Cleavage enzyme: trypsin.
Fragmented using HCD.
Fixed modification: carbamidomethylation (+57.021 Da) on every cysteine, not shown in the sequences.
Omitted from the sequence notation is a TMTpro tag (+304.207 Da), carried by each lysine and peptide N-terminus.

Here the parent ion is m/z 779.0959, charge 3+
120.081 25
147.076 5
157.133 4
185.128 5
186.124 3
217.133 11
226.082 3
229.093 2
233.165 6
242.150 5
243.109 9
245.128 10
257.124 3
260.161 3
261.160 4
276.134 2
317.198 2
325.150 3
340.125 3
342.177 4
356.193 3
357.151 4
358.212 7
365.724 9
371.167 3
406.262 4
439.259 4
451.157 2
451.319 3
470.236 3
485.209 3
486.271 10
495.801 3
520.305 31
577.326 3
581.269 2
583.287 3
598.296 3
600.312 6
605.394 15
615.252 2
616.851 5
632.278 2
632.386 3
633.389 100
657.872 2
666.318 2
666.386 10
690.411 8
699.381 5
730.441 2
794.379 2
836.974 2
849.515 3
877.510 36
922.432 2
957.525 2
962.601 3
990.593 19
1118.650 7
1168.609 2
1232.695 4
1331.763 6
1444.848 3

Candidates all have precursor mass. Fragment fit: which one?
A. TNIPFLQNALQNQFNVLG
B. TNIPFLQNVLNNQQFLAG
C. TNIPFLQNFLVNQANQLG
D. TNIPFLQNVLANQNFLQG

B.

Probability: 99%
Explained peaks: 120.081: immonium F | 147.076: y2+ | 157.133: internal-LA-CO | 185.128: internal-LA | 217.133: internal-PF-CO | 229.093: internal-NN | 233.165: internal-FL-CO | 242.150: y3-H2O+ | 243.109: internal-QN | 245.128: internal-PF | 257.124: internal-QQ | 260.161: y3+ | 261.160: internal-FL | 276.134: internal-QF | 342.177: internal-QNV | 356.193: internal-LQN | 357.151: internal-NNQ | 358.212: internal-IPF | 371.167: internal-NQQ | 406.262: b1+ | 470.236: internal-LNNQ | 485.209: internal-NNQQ | 486.271: internal-PFLQ | 520.305: b2+ | 600.312: internal-PFLQN | 605.394: a3+ | 633.389: b3+ | 699.381: internal-PFLQNV | 730.441: b4+ | 849.515: a5+ | 877.510: b5+ | 962.601: a6+ | 990.593: b6+ | 1118.650: b7+ | 1232.695: b8+ | 1331.763: b9+ | 1444.848: b10+